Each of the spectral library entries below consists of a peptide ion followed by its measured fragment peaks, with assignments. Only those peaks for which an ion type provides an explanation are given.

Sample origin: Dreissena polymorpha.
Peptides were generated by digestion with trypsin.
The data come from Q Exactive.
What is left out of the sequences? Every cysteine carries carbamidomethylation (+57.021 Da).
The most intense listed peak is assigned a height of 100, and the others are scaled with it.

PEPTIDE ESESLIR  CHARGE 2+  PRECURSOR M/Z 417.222
84.045 (29) <E-H2O immonium>
86.097 (100) <L/I immonium>
102.055 (68) <a1>
112.087 (5) <R-NH3 immonium>
158.092 (7) <y1-NH3>
173.128 (10) <int SL-CO>
175.119 (85) <y1>
183.112 (7) <int SL-H2O>
189.087 (15) <a2>
199.071 (33) <b2-H2O>
201.123 (14) <int SL>
217.083 (11) <b2>
271.176 (10) <y2-NH3>
286.103 (65) <int SES-H2O>
288.203 (48) <y2>
304.113 (5) <int SES>
328.114 (5) <b3-H2O>
401.287 (28) <y3>
408.704 (6) <p-NH3++>
415.148 (4) <b4-H2O>
488.319 (63) <y4>
599.351 (15) <y5-H2O>
617.360 (18) <y5>
704.390 (6) <y6>
Estimated probability: 0.99

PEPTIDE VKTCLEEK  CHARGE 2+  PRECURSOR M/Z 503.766
72.081 (14) <V immonium>
84.045 (1) <E-H2O immonium>
84.081 (23) <K-NH3 immonium>
86.097 (6) <L/I immonium>
102.055 (1) <E immonium>
129.102 (100) <y1-H2O>
130.086 (7) <y1-NH3>
147.113 (8) <y1>
228.170 (5) <b2>
258.144 (8) <y2-H2O>
276.155 (7) <y2>
372.175 (1) <int LEE>
375.167 (5) <int TCL>
387.185 (5) <y3-H2O>
403.164 (2) <int CLE>
405.198 (4) <y3>
445.721 (2) <y7-NH3++>
454.230 (8) <y7++>
494.757 (3) <p-H2O++>
518.279 (5) <y4>
678.308 (6) <y5>
761.339 (3) <y6-H2O>
779.361 (24) <y6>
907.450 (4) <y7>
Estimated probability: 0.99

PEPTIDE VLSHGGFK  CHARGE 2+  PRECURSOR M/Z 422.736
72.081 (40) <V immonium>
84.081 (24) <K-NH3 immonium>
86.097 (100) <L/I immonium>
110.072 (21) <H immonium>
120.081 (11) <F immonium>
129.102 (34) <y1-H2O>
130.086 (12) <y1-NH3>
147.113 (13) <y1>
185.165 (28) <a2>
201.123 (1) <int LS>
213.160 (6) <b2>
225.098 (5) <int SH>
273.145 (3) <y5++>
316.661 (5) <y6++>
338.181 (3) <int LSH>
339.141 (1) <int SHGG>
351.201 (2) <y3>
408.223 (11) <y4>
545.284 (4) <y5>
632.315 (13) <y6>
745.398 (2) <y7>
Estimated probability: 0.99